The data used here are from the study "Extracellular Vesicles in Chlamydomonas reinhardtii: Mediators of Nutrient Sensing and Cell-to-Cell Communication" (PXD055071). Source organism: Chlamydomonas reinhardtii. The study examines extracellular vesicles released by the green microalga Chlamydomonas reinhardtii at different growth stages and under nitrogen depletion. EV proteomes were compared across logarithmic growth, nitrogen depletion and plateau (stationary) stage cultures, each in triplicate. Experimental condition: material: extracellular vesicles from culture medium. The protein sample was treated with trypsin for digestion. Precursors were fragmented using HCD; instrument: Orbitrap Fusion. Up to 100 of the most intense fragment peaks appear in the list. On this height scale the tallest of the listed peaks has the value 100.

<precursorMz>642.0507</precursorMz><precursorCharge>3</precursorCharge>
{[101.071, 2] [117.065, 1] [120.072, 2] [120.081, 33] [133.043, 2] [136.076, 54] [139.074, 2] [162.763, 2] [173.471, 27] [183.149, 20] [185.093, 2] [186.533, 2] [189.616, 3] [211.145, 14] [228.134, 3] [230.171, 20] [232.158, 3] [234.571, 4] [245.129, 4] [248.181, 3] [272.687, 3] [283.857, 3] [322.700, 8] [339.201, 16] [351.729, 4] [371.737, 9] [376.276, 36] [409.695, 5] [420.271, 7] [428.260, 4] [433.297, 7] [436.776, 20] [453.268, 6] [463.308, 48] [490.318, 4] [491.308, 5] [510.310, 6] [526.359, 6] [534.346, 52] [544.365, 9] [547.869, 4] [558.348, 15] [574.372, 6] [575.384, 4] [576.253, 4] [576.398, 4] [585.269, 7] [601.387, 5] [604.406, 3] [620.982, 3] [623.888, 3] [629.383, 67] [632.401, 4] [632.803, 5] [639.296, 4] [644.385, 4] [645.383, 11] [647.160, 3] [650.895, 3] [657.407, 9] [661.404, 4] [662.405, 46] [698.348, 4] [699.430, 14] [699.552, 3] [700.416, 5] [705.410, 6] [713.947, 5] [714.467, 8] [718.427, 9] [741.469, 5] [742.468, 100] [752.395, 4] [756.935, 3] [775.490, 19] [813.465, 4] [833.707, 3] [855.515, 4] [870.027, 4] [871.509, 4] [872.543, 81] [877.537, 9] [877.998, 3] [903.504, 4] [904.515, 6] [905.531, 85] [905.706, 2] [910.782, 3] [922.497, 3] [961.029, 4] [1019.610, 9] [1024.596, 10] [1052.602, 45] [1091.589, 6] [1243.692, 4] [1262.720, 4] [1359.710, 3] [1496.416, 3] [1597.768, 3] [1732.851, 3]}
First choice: (tmt)-GTGLAIYFPLQASK(tmt) [99%]
Mods: a TMT 6/10/11-plex tag on the N-terminus and a TMT 6/10/11-plex tag on K14
Chemical formula: C85[13C]8H148N18[15N]2O23
Calculated mass: 1923.1235 Da
Explained intensity: 71%
Bonds covered: 10 of 13
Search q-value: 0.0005
Fragment assignments: imm(Q) = 101.071 | imm(F) = 120.081 | imm(Y) = 136.076 | internal PL-CO = 183.149 | internal PL = 211.145 | intact tag = 230.171 | y(2) 2+ = 232.158 | internal FP = 245.129 | y(4)-H2O 2+ = 322.700 | internal PLQ = 339.201 | y(1) = 376.276 | y(6)-NH3 2+ = 428.260 | y(6) 2+ = 436.776 | y(2) = 463.308 | y(7) 2+ = 510.310 | y(3) = 534.346 | b(4) = 558.348 | a(5) = 601.387 | b(5) = 629.383 | y(4)-NH3 = 645.383 | y(4) = 662.405 | b(6) = 742.468 | y(5) = 775.490 | y(6)-NH3 = 855.515 | y(6) = 872.543 | a(7) = 877.537 | b(7) = 905.531 | y(7) = 1019.610 | b(8) = 1052.602